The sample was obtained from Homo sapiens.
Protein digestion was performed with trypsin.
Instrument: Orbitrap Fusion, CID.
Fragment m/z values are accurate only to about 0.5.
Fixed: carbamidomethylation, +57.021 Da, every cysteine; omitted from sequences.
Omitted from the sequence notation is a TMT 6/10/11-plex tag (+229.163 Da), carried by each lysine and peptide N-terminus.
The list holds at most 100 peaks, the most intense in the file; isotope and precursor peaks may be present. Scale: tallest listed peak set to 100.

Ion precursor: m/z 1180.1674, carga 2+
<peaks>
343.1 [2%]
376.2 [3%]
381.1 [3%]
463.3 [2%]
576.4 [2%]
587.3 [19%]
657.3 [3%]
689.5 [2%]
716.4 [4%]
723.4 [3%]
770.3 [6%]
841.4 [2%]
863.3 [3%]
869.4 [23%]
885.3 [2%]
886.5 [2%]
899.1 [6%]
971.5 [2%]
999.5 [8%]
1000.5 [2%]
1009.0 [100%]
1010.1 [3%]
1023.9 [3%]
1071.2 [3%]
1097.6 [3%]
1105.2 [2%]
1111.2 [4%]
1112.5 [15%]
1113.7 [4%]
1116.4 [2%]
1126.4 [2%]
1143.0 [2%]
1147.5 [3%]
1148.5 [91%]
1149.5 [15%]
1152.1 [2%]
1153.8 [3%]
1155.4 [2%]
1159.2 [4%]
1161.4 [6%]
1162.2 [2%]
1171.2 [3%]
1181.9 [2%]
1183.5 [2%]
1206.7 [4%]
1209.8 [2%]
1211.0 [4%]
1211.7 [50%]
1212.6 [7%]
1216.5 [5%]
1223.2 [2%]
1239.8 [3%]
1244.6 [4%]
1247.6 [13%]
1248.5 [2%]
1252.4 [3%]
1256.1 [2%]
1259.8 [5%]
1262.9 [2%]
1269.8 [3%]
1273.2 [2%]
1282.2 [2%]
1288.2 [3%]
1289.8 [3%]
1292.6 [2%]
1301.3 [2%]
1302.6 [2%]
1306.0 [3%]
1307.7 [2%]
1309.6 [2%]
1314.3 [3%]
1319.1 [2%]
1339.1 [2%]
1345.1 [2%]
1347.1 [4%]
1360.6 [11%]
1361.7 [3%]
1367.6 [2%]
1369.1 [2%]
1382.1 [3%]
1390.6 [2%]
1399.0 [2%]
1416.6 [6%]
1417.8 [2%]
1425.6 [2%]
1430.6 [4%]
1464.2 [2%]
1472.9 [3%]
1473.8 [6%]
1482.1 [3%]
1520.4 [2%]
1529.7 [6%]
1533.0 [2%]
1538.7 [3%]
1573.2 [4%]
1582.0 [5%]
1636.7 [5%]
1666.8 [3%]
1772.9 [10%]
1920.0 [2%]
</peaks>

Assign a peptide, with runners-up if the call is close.
LPPGEYILVPSTFEPNK
Reliability: confident
Lower-ranked matches: -

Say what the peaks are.
- 343.1: b_1
- 376.2: y_1
- 576.4: b_4-H2O
- 587.3: y_3
- 716.4: y_4
- 723.4: b_5
- 863.3: y_5
- 869.4: b_6-NH3
- 886.5: b_6
- 971.5: a_7
- 999.5: b_7
- 1000.5: b_7 M+1
- 1009.0: y_16(2+)
- 1112.5: b_8
- 1148.5: y_8
- 1149.5: y_8 M+1
- 1171.2: parent-H2O(2+)
- 1211.7: b_9
- 1212.6: b_9 M+1
- 1247.6: y_9
- 1248.5: y_9 M+1
- 1360.6: y_10
- 1361.7: y_10 M+1
- 1473.8: y_11
- 1772.9: b_14
- 1920.0: y_15

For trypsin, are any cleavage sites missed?
Zero.

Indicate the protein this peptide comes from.
Calpain-2 catalytic subunit (CAPN2, P17655), residues 477 to 493.